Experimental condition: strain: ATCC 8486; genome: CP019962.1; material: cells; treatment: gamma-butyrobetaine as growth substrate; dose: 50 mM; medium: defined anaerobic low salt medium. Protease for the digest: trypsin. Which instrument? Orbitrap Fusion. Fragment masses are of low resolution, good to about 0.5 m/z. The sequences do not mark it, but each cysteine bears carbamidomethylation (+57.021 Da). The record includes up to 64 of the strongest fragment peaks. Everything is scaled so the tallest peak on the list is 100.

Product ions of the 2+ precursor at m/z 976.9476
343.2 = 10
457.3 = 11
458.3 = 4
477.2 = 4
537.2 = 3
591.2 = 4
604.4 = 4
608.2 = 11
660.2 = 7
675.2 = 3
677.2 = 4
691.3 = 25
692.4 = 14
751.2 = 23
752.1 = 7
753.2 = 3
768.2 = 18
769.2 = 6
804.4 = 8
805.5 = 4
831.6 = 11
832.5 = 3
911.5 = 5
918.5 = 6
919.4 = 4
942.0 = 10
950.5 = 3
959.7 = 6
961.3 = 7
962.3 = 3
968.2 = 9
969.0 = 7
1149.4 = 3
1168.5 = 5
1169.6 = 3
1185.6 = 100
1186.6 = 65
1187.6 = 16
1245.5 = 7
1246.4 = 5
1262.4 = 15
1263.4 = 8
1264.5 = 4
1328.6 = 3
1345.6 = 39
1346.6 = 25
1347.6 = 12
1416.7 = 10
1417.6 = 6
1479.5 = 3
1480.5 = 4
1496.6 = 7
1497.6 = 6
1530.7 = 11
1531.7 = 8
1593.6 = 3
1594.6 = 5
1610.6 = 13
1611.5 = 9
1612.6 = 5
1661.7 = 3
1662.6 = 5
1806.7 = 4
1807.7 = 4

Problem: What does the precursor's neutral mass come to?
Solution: 1951.881 Da, where the mass equals 2 times (m/z − 1.00728).

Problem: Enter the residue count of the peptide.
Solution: A total of 17 residues.

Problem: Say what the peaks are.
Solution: y3 +PVK 343.2 | y4 +N 457.3 | y5 +F 604.4 | y6 +S 691.3 | y7 +I 804.4 | y8 +N 918.5 | y11 +PLG 1185.6 | y12 +C 1345.6 | y13 +A 1416.7 | y14 +N 1530.7 | y15 +M 1661.7 | y15++ 831.6 | y16++ +C 911.5 | b4 537.2 | b5 +A 608.2 | b6 +C 768.2 | b10 1149.4 | b11 +I 1262.4 | b13 +SF 1496.6 | b14 +N 1610.6 | b16 +PV 1806.7 | y11-NH3 1168.5 | y12-NH3 1328.6 | b5-NH3 591.2 | b6-NH3 751.2 | b8-NH3 961.3 | b11-NH3 1245.5 | b13-NH3 1479.5 | b14-NH3 1593.6 | p-H2O++ 968.2 | y4 iso1 458.3 | y6 iso1 692.4 | b6-NH3 iso1 752.1 | b6 iso1 769.2 | y7 iso1 805.5 | y8 iso1 919.4 | b8-NH3 iso1 962.3 | y11-NH3 iso1 1169.6 | y11 iso1 1186.6 | b11-NH3 iso1 1246.4 | b11 iso1 1263.4 | y12 iso1 1346.6 | y13 iso1 1417.6 | b13 iso1 1497.6 | y14 iso1 1531.7 | b14 iso1 1611.5 | b16 iso1 1807.7

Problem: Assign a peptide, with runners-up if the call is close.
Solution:
* MCMNACPLGNISFNPVK | 0.99